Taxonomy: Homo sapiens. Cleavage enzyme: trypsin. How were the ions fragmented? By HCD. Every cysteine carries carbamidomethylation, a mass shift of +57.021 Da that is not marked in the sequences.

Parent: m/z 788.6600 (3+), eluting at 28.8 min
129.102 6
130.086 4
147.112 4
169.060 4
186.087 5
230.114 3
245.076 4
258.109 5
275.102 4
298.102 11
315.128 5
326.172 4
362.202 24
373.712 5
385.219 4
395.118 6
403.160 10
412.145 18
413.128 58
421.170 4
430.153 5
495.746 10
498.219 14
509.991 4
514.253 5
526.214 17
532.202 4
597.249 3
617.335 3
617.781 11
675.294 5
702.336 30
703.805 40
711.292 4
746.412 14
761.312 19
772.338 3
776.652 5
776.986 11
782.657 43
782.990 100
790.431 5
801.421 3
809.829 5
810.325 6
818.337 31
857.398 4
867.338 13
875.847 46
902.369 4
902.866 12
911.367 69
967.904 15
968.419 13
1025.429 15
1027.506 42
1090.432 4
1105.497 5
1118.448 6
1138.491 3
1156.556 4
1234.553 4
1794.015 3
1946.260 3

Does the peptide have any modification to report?
No modifications to list.

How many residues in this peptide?
22 residues long.

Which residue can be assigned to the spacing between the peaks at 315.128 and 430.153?
Subtraction gives 115.025, which matches the residue mass of aspartate (D) (115.027).

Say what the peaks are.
[(782.990, "precursor-NH3+++"), (911.367, "y17++"), (413.128, "b4-NH3"), (875.847, "y16++"), (782.657, "precursor-H2O+++"), (703.805, "y13++"), (818.337, "y15++"), (362.202, "y4"), (761.312, "y14++"), (412.145, "b4-H2O"), (526.214, "b5-NH3"), (1025.429, "y19++"), (967.904, "y18++"), (746.412, "y7"), (867.338, "y16-NH3++"), (902.866, "y17-NH3++"), (298.102, "b3-NH3"), (617.781, "y11++"), (495.746, "y9++"), (129.102, "y1-H2O"), (1118.448, "y21++"), (810.325, "y15-NH3++ 13C"), (373.712, "y7++"), (809.829, "y15-NH3++"), (186.087, "b2"), (1105.497, "y10"), (430.153, "b4"), (315.128, "b3"), (675.294, "y12++"), (147.112, "y1"), (711.292, "b7-H2O"), (169.060, "b2-NH3"), (902.369, "y17-H2O++"), (1234.553, "y11"), (245.076, "int(ED)"), (130.086, "y1-NH3"), (385.219, "int(DIR)"), (230.114, "y5-H2O++"), (597.249, "b6-NH3")]

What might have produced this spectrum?
* QGEDLADNDGDEDEDIRDSGAK (confident)

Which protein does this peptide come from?
Neuroligin-3 (NLGN3, Q9NZ94), residues 179 to 200.

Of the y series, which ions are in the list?
y1, y4, y7, y9, y10, y11, y12, y13, y14, y15, y16, y17, y18, y19 and y21.

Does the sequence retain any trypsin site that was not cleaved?
The peptide has 1, after R17.